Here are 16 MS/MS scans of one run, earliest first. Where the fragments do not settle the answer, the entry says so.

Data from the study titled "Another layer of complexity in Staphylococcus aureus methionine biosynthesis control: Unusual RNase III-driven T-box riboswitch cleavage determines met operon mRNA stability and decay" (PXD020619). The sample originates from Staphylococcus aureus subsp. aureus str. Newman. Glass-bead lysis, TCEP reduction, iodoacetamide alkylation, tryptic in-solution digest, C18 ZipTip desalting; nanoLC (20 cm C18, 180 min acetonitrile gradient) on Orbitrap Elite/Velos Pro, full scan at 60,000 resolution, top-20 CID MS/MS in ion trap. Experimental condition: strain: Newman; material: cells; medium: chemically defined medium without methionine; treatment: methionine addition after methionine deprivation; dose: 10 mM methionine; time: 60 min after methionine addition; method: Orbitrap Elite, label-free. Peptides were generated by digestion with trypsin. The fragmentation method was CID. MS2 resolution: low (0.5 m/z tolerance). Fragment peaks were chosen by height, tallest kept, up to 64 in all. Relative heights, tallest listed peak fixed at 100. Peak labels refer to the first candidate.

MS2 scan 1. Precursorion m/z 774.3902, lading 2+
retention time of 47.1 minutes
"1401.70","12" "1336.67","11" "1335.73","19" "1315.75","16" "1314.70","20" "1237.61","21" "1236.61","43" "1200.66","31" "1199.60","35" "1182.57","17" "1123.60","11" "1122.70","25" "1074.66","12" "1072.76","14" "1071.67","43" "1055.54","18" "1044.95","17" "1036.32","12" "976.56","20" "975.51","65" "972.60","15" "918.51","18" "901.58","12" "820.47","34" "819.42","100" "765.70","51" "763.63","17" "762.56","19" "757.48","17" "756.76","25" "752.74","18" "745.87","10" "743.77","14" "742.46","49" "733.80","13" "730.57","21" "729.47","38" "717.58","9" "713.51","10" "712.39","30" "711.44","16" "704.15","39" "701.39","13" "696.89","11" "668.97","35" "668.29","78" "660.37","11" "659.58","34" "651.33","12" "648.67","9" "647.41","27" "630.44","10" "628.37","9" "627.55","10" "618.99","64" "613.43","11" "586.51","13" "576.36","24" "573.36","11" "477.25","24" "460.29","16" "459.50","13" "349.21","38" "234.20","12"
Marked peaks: 819.42 = y_8; 668.29 = y_13 2+; 975.51 = y_10; 618.99 = y_12 2+; 765.70 = p-H2O 2+; 1236.61 = y_12; 1071.67 = b_11; 729.47 = b_7; 349.21 = y_3; 1199.60 = b_12; 820.47 = y_8 M+1; 1200.66 = b_12 M+1; 712.39 = b_7-NH3; 647.41 = y_6; 1122.70 = y_11; 576.36 = y_5; 477.25 = y_4; 730.57 = b_7 M+1; 1237.61 = y_12 M+1; 1314.70 = b_13; 976.56 = y_10 M+1; 1335.73 = y_13; 762.56 = y_7; 918.51 = y_9; 1182.57 = b_12-NH3; 711.44 = b_7-H2O; 1315.75 = b_13 M+1; 972.60 = b_10; 1072.76 = b_11 M+1; 901.58 = b_9; 234.20 = y_2; 1401.70 = b_14; 1123.60 = y_11 M+1; 613.43 = b_6-NH3; 1336.67 = y_13 M+1; 573.36 = b_5; 713.51 = b_7-NH3 M+1; 630.44 = b_6
Sequence: IVVNM(ox)GVGDAVQN(deam)SK - likely, 75%; alternatively IVVNM(ox)GVGDAVQ(deam)NSK - unlikely, 20%

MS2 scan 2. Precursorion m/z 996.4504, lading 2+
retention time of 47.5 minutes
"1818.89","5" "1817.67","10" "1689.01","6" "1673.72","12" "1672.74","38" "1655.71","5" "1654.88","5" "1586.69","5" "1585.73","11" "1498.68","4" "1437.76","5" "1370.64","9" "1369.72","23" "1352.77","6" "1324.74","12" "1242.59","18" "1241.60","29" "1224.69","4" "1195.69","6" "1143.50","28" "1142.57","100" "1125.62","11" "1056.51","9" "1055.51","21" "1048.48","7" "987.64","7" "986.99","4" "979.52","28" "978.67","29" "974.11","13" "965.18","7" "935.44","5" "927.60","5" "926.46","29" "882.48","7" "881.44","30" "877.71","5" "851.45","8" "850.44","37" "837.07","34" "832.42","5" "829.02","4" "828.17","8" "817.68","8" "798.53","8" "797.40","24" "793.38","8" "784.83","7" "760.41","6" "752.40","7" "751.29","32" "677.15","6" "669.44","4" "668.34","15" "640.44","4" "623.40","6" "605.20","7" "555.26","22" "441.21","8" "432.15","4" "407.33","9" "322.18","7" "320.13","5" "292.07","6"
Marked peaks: 1142.57 = y_9; 1672.74 = y_14; 850.44 = b_7; 837.07 = y_14 2+; 751.29 = b_6; 1241.60 = y_10; 926.46 = y_7; 1143.50 = y_9 M+1; 797.40 = y_6; 1369.72 = y_11; 555.26 = y_4; 1055.51 = y_8; 1242.59 = y_10 M+1; 668.34 = y_5; 1673.72 = y_14 M+1; 1324.74 = b_11; 1585.73 = y_13; 1817.67 = b_15; 1370.64 = y_11 M+1; 1056.51 = y_8 M+1; 407.33 = b_3; 441.21 = y_3; 828.17 = y_14-H2O 2+; 851.45 = b_7 M+1; 793.38 = y_13 2+; 798.53 = y_6 M+1; 987.64 = p-H2O 2+; 1048.48 = b_9-H2O; 605.20 = b_5-H2O; 752.40 = b_6 M+1; 292.07 = a_2; 623.40 = b_5; 1352.77 = y_11-NH3; 1195.69 = b_10; 320.13 = b_2; 1655.71 = y_14-NH3; 1586.69 = y_13 M+1; 927.60 = y_7 M+1; 832.42 = b_7-H2O; 1437.76 = b_12; 1654.88 = y_14-H2O; 1224.69 = y_10-NH3; 1498.68 = y_12; 669.44 = y_5 M+1
Sequence: (cam)-YVSSEQVSEEEINHER - likely, 70%

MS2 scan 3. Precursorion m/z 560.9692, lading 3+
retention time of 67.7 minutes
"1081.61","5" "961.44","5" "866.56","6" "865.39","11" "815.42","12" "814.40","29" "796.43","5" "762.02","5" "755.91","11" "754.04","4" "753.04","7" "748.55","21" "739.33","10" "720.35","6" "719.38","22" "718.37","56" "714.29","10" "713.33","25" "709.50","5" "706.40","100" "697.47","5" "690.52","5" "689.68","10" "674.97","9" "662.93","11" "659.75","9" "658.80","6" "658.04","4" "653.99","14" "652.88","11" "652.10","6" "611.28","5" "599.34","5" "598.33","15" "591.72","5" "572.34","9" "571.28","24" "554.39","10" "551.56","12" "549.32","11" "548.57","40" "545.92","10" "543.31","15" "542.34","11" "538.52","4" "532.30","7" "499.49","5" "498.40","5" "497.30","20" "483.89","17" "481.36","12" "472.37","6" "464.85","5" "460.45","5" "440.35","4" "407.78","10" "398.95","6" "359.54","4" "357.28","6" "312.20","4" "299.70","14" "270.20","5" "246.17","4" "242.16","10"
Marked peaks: 706.40 = y_14 2+; 718.37 = b_14 2+; 653.99 = y_13-H2O 2+; 662.93 = y_13 2+; 755.91 = y_15 2+; 554.39 = b_6-H2O; 242.16 = a_2; 357.28 = b_3; 270.20 = b_2; 460.45 = y_4; 611.28 = b_12 2+; 246.17 = y_2
Sequence: (cam)-IVSGGTDNHLVAVDVK - probable, 85%

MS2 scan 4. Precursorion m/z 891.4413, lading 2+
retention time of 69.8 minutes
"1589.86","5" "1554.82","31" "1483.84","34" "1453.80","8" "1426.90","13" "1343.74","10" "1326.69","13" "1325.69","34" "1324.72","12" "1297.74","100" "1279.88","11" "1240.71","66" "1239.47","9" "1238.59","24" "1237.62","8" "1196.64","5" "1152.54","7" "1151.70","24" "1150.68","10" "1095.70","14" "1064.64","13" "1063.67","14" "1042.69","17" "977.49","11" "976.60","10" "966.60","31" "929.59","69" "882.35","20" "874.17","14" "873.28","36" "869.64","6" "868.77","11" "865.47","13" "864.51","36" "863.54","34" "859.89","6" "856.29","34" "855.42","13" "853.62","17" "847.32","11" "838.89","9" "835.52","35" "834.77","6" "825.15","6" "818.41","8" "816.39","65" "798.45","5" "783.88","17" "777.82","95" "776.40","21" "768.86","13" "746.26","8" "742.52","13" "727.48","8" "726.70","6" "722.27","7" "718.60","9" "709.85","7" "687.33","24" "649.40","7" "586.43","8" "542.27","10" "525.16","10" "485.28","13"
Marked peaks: 1297.74 = y_11; 777.82 = y_14 2+; 929.59 = y_7; 1240.71 = y_10; 816.39 = y_6; 835.52 = b_9-H2O; 1325.69 = b_13-H2O; 1483.84 = y_13; 966.60 = b_10; 1554.82 = y_14; 687.33 = y_5; 882.35 = p-H2O 2+; 853.62 = b_9; 1042.69 = y_8; 1095.70 = b_11; 742.52 = y_13 2+; 485.28 = b_5; 1426.90 = y_12 or b_14-H2O; 1326.69 = b_13-H2O M+1; 1343.74 = b_13; 542.27 = b_6; 586.43 = y_4; 649.40 = y_11 2+; 1196.64 = b_12; 798.45 = y_6-H2O; 1589.86 = b_15-H2O
Sequence: (cam)-AVAGEGPTLIETM(ox)TYR - likely, 65%

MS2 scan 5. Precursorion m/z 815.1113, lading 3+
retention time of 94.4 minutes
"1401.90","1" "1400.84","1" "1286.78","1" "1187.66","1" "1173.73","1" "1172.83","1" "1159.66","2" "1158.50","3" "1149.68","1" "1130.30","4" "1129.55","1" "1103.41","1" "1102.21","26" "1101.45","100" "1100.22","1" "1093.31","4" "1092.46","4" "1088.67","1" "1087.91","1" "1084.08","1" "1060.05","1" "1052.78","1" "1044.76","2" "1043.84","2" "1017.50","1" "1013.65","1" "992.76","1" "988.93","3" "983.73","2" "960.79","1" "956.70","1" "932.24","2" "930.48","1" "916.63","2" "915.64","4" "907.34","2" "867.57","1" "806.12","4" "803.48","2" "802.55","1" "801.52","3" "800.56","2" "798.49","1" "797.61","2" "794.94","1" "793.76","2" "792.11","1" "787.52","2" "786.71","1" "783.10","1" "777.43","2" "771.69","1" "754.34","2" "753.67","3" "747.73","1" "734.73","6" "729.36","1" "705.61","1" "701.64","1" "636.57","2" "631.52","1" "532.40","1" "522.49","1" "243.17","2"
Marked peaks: 1101.45 = y_20 2+; 734.73 = y_20 3+; 915.64 = y_9; 988.93 = y_18 2+; 801.52 = y_8; 1158.50 = y_11; 916.63 = y_9 M+1; 932.24 = y_17 2+; 1159.66 = y_11 M+1; 802.55 = y_8 M+1
Sequence: (cam)-GKPQIEVTFDIDKNGIVNVTAK - possible, 60%; alternatively GK(cam)PQIEVTFDIDKNGIVNVTAK - unlikely, 10%

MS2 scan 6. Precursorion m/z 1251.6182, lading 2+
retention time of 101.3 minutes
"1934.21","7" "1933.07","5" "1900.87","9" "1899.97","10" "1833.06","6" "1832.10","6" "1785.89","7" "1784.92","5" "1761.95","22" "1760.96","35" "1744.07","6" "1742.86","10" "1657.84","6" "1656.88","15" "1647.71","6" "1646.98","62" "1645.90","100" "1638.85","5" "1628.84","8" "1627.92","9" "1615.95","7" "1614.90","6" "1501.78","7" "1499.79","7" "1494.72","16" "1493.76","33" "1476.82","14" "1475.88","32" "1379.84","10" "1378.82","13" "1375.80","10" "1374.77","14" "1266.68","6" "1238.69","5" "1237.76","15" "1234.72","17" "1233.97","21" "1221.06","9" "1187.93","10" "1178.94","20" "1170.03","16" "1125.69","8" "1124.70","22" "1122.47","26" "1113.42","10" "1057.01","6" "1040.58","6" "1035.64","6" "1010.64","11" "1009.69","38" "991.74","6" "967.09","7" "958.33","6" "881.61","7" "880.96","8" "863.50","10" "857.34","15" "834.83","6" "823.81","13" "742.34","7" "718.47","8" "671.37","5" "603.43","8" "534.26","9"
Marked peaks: 1645.90 = y_14; 1646.98 = y_14 M+1; 1009.69 = y_8; 1760.96 = y_15; 1493.76 = b_13; 1475.88 = y_12; 1122.47 = y_19 2+ or b_19 2+; 1761.95 = y_15 M+1; 1124.70 = y_9; 1178.94 = b_20 2+; 1494.72 = b_13 M+1; 1237.76 = y_10; 1656.88 = b_14; 857.34 = b_7; 1476.82 = y_12 M+1; 1374.77 = y_11; 1378.82 = b_12; 823.81 = y_14 2+; 1010.64 = y_8 M+1; 1375.80 = y_11 M+1; 1899.97 = b_16; 1379.84 = b_12 M+1; 1900.87 = b_16 M+1; 1627.92 = y_14-H2O; 603.43 = y_5; 1125.69 = y_9 M+1; 880.96 = y_15 2+; 1628.84 = y_14-H2O M+1; 718.47 = y_6; 1934.21 = y_17 M+1; 967.09 = y_17 2+; 1785.89 = b_15 M+1; 742.34 = b_6; 1832.10 = y_16; 991.74 = y_8-H2O; 1040.58 = y_18 2+; 1833.06 = y_16 M+1; 1657.84 = b_14 M+1; 1784.92 = b_15; 1933.07 = y_17; 1638.85 = b_14-H2O; 1238.69 = y_10 M+1; 671.37 = b_5
Sequence: VC(cam)YFTAN(deam)GITHIDYKDTELLK - confident, 99%

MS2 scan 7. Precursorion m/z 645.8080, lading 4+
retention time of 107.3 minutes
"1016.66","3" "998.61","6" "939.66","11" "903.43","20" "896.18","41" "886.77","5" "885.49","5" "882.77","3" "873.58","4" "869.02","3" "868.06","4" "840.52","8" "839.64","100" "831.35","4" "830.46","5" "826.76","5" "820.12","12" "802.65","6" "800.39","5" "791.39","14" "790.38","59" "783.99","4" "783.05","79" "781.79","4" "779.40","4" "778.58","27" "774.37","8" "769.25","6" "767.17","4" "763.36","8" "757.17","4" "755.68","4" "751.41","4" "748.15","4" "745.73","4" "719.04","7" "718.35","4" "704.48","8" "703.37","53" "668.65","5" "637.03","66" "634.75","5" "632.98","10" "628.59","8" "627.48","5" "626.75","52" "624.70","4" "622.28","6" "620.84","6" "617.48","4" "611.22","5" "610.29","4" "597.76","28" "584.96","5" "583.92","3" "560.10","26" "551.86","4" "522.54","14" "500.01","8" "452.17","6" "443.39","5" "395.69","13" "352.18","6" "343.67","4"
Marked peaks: 839.64 = b_15 2+; 783.05 = b_14 2+; 790.38 = y_7; 703.37 = y_6; 626.75 = b_17 3+; 896.18 = b_16 2+; 597.76 = b_16 3+; 560.10 = b_15 3+; 903.43 = y_8; 522.54 = b_14 3+; 791.39 = y_7 M+1; 395.69 = y_7 2+; 939.66 = b_17 2+; 704.48 = y_6 M+1; 718.35 = b_13 2+; 551.86 = b_11 2+; 1016.66 = y_9
Sequence: NN(deam)GGGHLNHSLFWELLSPNSEEK - possible, 55%; alternatively N(deam)NGGGHLNHSLFWELLSPNSEEK - unlikely, 10%; alternatively NNGGGHLN(deam)HSLFWELLSPNSEEK - unlikely, 5%

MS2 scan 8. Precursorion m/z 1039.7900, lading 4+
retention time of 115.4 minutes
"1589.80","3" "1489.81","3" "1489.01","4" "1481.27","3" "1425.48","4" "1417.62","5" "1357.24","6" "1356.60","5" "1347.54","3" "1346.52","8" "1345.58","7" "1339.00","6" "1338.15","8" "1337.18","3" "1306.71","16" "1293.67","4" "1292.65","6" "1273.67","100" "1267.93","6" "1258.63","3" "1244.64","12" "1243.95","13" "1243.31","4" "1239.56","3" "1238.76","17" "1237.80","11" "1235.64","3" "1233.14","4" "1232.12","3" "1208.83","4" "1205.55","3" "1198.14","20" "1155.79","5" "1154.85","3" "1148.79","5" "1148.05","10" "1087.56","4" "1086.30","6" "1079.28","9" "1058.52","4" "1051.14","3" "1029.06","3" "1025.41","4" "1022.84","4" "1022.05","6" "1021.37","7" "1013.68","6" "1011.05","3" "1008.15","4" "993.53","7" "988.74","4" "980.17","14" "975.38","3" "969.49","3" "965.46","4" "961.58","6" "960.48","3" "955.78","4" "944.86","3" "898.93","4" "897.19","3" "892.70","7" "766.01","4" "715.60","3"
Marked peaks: 1243.95 = y_36 3+; 1237.80 = y_36-H2O 3+; 1079.28 = y_21 2+; 1292.65 = y_12; 1155.79 = y_22 2+; 1293.67 = y_12 M+1; 1029.06 = b_20 2+; 1235.64 = y_11
Sequence: DAIKPNLVQSIEGTPALVH(ox)GGPFANIAHGC(cam)NSILATETAR - unlikely, 15%; alternatively DAIKPNLVQSIEGTP(ox)ALVHGGPFANIAHGC(cam)NSILATETAR - unlikely, 10%; alternatively DAIKP(ox)NLVQSIEGTPALVHGGPFANIAHGC(cam)NSILATETAR - unlikely, 10%

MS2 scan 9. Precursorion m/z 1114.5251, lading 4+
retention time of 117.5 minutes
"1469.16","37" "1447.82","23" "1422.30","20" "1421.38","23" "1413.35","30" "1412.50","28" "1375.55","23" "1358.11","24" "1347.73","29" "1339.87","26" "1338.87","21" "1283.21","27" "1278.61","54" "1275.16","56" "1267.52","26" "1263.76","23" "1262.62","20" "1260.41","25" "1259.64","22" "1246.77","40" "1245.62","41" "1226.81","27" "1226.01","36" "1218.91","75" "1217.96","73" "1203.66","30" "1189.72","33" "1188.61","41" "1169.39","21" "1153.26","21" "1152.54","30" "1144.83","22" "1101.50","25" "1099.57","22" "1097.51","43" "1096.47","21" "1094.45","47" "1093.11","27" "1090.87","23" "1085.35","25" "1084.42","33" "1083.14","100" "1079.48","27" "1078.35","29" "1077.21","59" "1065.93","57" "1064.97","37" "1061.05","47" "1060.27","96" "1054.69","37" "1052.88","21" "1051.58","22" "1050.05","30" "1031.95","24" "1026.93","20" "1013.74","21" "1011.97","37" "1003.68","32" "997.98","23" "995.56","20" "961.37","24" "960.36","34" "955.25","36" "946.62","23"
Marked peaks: no ion series assigned
Sequence: unknown

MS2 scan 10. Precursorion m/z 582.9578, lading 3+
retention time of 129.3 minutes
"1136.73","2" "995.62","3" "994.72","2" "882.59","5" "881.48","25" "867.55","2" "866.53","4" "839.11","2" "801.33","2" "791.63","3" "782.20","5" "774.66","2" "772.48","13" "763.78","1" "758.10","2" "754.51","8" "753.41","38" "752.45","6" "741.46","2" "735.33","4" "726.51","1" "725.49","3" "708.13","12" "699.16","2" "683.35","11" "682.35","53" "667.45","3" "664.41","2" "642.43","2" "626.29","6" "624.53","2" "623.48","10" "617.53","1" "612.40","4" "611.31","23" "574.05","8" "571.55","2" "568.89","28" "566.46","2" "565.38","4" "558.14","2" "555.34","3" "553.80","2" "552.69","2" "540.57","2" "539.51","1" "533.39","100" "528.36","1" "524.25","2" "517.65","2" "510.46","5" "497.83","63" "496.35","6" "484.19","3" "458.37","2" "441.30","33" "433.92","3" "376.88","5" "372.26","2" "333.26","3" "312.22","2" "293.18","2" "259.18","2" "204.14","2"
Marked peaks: 533.39 = b_10 2+; 497.83 = b_9 2+; 682.35 = y_6; 753.41 = y_7; 441.30 = b_8 2+; 568.89 = b_11 2+; 881.48 = b_8; 611.31 = y_5; 772.48 = b_14 2+; 708.13 = b_13 2+; 683.35 = y_6 M+1; 623.48 = b_6-H2O; 754.51 = y_7 M+1; 752.45 = b_7-H2O; 496.35 = y_4; 626.29 = b_12 2+; 882.59 = b_8 M+1; 866.53 = y_8; 612.40 = y_5 M+1; 433.92 = y_8 2+; 333.26 = y_3; 624.53 = b_6-H2O M+1; 553.80 = y_10 2+; 204.14 = y_2; 664.41 = y_6-H2O; 867.55 = y_8 M+1; 528.36 = b_5
Sequence: M(ox)IAPVLEE(-h2o)LAADYEGK - possible, 50%; alternatively M(ox)IAPVLE(-h2o)ELAADYEGK - unlikely, 35%

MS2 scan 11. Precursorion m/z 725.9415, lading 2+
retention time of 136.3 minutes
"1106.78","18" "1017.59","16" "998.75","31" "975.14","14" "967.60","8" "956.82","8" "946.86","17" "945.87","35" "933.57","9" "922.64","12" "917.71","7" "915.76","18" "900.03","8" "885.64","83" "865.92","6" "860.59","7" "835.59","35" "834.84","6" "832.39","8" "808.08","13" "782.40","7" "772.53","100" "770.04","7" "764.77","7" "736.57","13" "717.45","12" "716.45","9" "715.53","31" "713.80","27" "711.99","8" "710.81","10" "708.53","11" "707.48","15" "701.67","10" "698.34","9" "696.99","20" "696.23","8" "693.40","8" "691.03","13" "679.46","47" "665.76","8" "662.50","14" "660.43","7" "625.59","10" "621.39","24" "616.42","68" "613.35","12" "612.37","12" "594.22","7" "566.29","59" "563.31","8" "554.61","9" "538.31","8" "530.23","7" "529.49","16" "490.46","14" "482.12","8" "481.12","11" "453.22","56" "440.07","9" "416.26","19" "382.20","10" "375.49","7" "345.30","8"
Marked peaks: 772.53 = y_8; 885.64 = y_9; 616.42 = y_6; 566.29 = b_6; 453.22 = b_5; 679.46 = b_7; 835.59 = b_9; 998.75 = y_10; 715.53 = y_7; 416.26 = y_4; 1106.78 = b_12; 1017.59 = b_11-H2O; 529.49 = y_5; 662.50 = b_7-NH3; 736.57 = b_8; 922.64 = b_10; 382.20 = b_4; 716.45 = y_7 M+1; 345.30 = y_3; 538.31 = a_6
Sequence: (+26)-LGANAILGVSIAVAR - probable, 90%

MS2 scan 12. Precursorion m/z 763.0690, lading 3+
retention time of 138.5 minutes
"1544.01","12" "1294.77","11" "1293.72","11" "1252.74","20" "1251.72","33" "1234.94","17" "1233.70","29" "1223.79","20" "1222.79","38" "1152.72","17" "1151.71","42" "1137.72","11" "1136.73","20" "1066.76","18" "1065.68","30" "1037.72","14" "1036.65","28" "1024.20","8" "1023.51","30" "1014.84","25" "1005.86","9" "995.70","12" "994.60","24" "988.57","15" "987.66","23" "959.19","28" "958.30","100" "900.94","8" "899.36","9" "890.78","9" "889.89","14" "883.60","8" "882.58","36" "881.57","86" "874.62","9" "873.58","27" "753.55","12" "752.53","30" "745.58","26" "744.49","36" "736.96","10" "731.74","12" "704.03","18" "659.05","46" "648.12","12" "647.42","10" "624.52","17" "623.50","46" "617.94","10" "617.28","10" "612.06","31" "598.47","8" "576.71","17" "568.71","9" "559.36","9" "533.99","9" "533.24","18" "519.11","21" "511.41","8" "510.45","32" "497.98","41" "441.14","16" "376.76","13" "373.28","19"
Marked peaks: no ion series assigned
Sequence: unidentified

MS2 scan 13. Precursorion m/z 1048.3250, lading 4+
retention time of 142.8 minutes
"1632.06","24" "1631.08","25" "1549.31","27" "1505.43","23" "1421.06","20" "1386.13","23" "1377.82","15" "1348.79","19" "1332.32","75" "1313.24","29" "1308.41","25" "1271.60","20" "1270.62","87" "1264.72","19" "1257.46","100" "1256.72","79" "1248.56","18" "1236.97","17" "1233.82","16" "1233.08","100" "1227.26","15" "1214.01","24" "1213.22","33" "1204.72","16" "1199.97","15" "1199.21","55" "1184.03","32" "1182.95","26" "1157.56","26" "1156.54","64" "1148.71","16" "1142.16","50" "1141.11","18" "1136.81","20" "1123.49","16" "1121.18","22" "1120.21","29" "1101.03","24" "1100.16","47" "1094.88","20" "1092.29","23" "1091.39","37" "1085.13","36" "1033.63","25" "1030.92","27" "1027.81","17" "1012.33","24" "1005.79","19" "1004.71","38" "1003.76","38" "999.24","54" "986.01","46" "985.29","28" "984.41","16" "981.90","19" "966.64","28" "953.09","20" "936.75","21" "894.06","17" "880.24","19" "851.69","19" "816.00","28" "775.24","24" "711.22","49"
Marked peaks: 1256.72 = y_22 2+; 1156.54 = y_20 2+; 711.22 = y_12 2+; 1100.16 = y_19 2+; 1085.13 = y_29 3+; 1213.22 = y_21 2+; 1313.24 = y_23 2+; 966.64 = y_8; 816.00 = y_14 2+; 985.29 = y_17 2+; 1549.31 = b_30 2+; 1631.08 = y_14; 1632.06 = y_14 M+1; 1386.13 = b_27 2+; 1505.43 = y_27 2+; 936.75 = y_16 2+; 880.24 = y_15 2+; 1348.79 = y_24 2+ or b_38 3+; 851.69 = y_7
Sequence: VVAILTGNGLKDPDTAISLLDN(deam)PIKPLPNDKDSIIDYIK - possible, 60%; alternatively VVAILTGNGLKDPDTAISLLDNPIKPLPN(deam)DKDSIIDYIK - unlikely, 20%

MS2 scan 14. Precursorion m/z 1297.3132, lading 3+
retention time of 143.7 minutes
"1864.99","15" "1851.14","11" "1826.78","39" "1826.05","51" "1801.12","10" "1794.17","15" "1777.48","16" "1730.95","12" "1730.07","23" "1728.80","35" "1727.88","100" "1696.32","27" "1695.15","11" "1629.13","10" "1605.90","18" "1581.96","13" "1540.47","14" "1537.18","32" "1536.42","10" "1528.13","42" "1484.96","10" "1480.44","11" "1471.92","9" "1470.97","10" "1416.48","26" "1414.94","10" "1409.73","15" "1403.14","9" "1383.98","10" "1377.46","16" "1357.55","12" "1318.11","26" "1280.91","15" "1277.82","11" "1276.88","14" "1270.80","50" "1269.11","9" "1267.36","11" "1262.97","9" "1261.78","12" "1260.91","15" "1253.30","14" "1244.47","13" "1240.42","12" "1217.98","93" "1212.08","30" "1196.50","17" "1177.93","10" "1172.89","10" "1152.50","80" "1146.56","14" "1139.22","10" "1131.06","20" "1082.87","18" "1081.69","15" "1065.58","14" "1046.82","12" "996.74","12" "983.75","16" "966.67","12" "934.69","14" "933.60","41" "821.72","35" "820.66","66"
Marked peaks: 820.66 = y_8; 933.60 = y_9; 821.72 = y_8 M+1; 1081.69 = b_21 2+; 934.69 = y_9 M+1; 1581.96 = y_14; 1357.55 = b_25 2+; 1046.82 = y_10
Sequence: QLPVPMM(diox)NIVNGGSHSDAPIAFQEFMILPVGATTFK - unlikely, 15%; alternatively QLPVPM(diox)MNIVNGGSHSDAPIAFQEFMILPVGATTFK - unlikely, 15%

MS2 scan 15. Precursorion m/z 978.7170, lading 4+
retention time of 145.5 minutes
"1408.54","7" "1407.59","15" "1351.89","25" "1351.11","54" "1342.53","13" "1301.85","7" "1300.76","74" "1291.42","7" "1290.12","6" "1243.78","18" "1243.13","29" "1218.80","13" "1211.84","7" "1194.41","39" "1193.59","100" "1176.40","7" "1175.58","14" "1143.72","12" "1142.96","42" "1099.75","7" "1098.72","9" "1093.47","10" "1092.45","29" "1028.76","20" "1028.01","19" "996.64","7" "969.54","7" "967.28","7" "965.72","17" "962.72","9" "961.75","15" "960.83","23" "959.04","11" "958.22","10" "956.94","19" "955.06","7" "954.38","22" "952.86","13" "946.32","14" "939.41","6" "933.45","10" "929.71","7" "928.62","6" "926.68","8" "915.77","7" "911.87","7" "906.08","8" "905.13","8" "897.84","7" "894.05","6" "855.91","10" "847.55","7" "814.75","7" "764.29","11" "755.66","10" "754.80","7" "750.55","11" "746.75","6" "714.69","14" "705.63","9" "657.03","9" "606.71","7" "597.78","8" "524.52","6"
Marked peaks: 1193.59 = y_19 2+; 1300.76 = y_21 2+; 1351.11 = y_22 2+; 1142.96 = y_18 2+; 1092.45 = y_17 2+; 1243.13 = y_20 2+; 1028.76 = y_16 2+; 1407.59 = y_23 2+; 714.69 = b_14 2+; 764.29 = b_15 2+; 855.91 = b_17-H2O 2+; 657.03 = b_13 2+; 1098.72 = b_11; 955.06 = y_15 2+; 1099.75 = b_11 M+1
Sequence: IKNENANAATALTDVTTQFVTIFESMDN(deam)EYM(ox)KER - unlikely, 20%; alternatively IKNENANAATALTDVTTQ(deam)FVTIFESMDNEYM(ox)KER - unlikely, 15%

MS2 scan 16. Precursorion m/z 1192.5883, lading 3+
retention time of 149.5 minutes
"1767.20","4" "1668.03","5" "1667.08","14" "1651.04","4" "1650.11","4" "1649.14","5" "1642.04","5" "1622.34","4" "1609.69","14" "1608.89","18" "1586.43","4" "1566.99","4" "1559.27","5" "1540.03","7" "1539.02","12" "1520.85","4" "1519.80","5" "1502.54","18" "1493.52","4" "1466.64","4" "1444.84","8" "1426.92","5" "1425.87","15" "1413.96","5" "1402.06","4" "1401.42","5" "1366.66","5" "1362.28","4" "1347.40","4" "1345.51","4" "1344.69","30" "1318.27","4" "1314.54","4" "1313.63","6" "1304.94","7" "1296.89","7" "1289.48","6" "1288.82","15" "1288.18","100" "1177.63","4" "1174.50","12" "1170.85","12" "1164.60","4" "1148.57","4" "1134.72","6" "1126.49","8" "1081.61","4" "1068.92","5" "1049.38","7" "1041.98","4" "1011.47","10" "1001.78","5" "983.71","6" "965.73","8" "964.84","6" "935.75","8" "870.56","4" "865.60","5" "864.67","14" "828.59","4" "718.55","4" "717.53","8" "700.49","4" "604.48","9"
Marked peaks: 1288.18 = y_23 2+; 1344.69 = y_24 2+; 1502.54 = y_27 2+; 1174.50 = y_21-H2O 2+ or y_21-NH3 2+; 1011.47 = y_18 2+; 1126.49 = y_20 2+; 1444.84 = y_26 2+; 1068.92 = y_19 2+; 1401.42 = y_25 2+; 1566.99 = b_30 2+
Sequence: ATDATIDSLLPLLDDGDILIDGGNTN(deam)YQDTIRR - unlikely, 35%; alternatively ATDATIDSLLPLLDDGDILIDGGN(deam)TNYQDTIRR - unlikely, 25%; alternatively ATDATIDSLLPLLDDGDILIDGGNTNYQ(deam)DTIRR - unlikely, 20%